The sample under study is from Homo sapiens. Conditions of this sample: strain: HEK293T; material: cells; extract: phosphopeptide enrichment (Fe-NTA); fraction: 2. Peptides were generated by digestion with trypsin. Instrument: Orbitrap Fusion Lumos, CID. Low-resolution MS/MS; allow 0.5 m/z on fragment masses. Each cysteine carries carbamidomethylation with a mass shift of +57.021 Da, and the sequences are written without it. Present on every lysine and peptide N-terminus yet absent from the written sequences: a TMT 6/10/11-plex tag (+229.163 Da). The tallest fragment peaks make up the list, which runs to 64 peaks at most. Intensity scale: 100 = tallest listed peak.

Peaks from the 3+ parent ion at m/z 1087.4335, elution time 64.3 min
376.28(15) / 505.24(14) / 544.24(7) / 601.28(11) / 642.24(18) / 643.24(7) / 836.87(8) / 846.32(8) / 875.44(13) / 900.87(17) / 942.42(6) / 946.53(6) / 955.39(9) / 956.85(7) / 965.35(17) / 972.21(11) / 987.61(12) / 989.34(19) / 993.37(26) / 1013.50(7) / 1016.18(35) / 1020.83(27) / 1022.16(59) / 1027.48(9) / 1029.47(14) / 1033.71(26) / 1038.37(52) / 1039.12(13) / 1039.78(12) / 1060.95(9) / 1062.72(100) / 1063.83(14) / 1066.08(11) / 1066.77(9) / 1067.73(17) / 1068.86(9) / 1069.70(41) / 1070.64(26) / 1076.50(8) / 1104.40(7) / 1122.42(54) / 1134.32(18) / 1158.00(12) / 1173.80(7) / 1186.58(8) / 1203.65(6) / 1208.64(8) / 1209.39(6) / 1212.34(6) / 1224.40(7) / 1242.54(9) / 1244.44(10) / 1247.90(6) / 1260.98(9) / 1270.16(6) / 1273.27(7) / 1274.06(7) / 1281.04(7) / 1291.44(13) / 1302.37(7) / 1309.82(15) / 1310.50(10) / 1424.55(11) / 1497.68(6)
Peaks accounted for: y1 = 376.28, y3-H3PO4 = 544.24, y3 = 642.24, b6 = 846.32, y6 = 942.42, a7 = 965.35, y14-H3PO4++ = 972.21, b7 = 993.37, y15-H2O++ = 1060.95, y15++ = 1069.70, b8-H2O = 1104.40, b8 = 1122.42, y16++ = 1134.32, b18++ = 1203.65, b20++ = 1309.82, b11 = 1497.68
Possible sequences:
1. ETDEAAFEPDYNES(ph)DS(ph)ESNVS(ph)VK, probability 40%
2. ETDEAAFEPDYNES(ph)DSES(ph)NVS(ph)VK, probability 20%
3. ETDEAAFEPDYNESDS(ph)ES(ph)NVS(ph)VK, probability 15%
4. none of these, probability 25%
The site of the modification is ambiguous.